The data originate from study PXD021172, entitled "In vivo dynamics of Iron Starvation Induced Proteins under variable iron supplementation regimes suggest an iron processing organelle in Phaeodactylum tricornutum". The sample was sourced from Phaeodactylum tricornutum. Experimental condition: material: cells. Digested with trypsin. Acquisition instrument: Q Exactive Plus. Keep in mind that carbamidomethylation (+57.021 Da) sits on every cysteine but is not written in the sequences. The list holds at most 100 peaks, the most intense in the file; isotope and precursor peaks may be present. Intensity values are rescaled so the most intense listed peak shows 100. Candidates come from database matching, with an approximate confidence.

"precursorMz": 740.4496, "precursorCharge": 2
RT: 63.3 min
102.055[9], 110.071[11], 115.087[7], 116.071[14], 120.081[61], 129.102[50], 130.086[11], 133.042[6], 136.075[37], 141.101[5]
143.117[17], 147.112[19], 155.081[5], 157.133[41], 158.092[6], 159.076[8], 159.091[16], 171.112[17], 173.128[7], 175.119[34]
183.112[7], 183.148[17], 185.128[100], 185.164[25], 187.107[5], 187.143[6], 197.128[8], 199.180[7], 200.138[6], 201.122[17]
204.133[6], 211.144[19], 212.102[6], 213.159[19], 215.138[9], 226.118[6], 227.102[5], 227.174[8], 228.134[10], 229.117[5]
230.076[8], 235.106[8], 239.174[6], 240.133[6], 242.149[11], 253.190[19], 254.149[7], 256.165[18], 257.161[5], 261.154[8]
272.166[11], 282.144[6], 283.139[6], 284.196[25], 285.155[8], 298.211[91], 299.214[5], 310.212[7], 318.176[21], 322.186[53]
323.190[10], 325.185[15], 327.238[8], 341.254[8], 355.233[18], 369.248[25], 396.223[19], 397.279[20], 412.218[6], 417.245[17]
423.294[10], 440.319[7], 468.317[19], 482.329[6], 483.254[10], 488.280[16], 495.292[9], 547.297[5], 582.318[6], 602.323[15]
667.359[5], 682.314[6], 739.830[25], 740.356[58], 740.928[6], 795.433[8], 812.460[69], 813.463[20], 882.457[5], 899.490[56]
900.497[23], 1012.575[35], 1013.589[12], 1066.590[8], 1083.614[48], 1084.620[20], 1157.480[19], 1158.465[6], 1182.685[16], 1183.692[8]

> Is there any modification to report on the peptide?
No reportable modification.

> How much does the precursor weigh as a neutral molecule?
It is 1478.885 Da, since (m/z − 1.00728) × 2 gives that value.

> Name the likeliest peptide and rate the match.
ALLVALSPLNAVGNK
P(correct): 0.99

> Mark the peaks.
b2: 185.13
b3: 298.21
y8: 812.46
y9: 899.49
y1-H2O: 129.10
y11: 1083.61
a2: 157.13
y10: 1012.58
internal LVA: 284.20
y9 isotope: 900.50
y3: 318.18
y11 isotope: 1084.62
b4: 397.28
y8 isotope: 813.46
y1: 147.11
b5: 468.32
internal PLNA: 396.22
y4: 417.25
y5: 488.28
y12: 1182.69
y6: 602.32
internal PLN: 325.19
y1-NH3: 130.09
internal AVG: 228.13
internal PLNAV: 495.29
internal NAV: 285.16
y12 isotope: 1183.69
y11-NH3: 1066.59
y8-NH3: 795.43
y2: 261.15
a5: 440.32
internal SPLN: 412.22
b3 isotope: 299.21
y9-NH3: 882.46